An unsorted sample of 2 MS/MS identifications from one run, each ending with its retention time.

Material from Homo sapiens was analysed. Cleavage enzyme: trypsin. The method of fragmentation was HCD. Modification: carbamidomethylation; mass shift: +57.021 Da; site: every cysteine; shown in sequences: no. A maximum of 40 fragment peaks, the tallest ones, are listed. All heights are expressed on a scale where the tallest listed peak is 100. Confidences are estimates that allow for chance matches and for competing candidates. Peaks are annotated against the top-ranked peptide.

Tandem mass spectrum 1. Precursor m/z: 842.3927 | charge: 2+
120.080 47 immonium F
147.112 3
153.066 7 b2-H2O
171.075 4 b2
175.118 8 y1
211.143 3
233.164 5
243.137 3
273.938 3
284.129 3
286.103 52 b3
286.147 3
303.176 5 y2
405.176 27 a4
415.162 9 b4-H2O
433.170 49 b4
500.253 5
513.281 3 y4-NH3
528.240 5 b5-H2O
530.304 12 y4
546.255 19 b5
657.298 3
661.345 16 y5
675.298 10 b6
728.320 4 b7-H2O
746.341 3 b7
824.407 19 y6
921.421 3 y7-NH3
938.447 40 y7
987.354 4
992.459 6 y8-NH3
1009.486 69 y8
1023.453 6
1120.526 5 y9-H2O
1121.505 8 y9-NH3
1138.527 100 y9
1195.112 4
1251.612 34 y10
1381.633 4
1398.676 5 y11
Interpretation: [+42.0106]-AGDFLEANYMNLQR
ID confidence: 0.99
RT (min): 63.1

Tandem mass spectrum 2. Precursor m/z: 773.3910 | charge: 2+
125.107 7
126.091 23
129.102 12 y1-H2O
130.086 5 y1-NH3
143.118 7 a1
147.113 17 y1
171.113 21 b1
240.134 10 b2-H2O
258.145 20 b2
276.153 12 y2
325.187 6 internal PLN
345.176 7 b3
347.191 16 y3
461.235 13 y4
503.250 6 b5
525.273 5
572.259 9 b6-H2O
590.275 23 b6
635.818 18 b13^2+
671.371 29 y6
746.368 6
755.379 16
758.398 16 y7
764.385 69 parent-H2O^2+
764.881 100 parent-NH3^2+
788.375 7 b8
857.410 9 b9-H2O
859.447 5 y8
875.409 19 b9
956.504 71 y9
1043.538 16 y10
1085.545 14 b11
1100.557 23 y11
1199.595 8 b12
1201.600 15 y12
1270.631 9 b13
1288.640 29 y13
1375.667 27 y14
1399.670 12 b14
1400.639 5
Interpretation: [+42.0106]-KSSTGSPTSPLNAEK
ID confidence: 0.99
RT (min): 23.6